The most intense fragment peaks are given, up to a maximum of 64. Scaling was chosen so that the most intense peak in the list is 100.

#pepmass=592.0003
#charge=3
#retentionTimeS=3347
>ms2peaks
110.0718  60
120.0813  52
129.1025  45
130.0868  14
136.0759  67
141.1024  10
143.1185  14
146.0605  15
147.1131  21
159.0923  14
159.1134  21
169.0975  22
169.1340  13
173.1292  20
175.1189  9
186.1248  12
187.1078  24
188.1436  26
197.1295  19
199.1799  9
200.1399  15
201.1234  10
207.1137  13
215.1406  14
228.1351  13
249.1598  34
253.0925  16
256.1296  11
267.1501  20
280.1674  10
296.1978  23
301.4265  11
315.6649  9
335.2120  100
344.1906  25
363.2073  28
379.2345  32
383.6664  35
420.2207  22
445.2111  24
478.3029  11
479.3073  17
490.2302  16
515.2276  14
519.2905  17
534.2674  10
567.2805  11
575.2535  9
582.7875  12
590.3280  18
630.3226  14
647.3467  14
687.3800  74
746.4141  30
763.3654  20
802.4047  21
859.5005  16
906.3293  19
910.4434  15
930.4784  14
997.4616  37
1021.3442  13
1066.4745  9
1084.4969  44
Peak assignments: 175.1189 = y1 +R; 420.2207 = y4 +STG; 519.2905 = y5 +V; 590.3280 = y6 +A; 687.3800 = y7 +P; 344.1906 = y7++; 802.4047 = y8 +D; 534.2674 = b4; 647.3467 = b5 +I; 746.4141 = b6 +V; 859.5005 = b7 +I; 630.3226 = b5-NH3; 315.6649 = b5-NH3++; 136.0759 = imm(Y)
Proposed peptide: [+57.0215]-GQKYIVILDPAVSTGR
How sure: low
Other candidates: GQK[+57.0215]YIVILDPAVSTGR [very low]
Localization is not certain.
Precursor neutral mass: 1772.979 Da

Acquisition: Biological source: Danio rerio. Sample details: material: gastrointestinal tract. Protease used: trypsin. MS/MS on Q Exactive HF, fragmentation by HCD.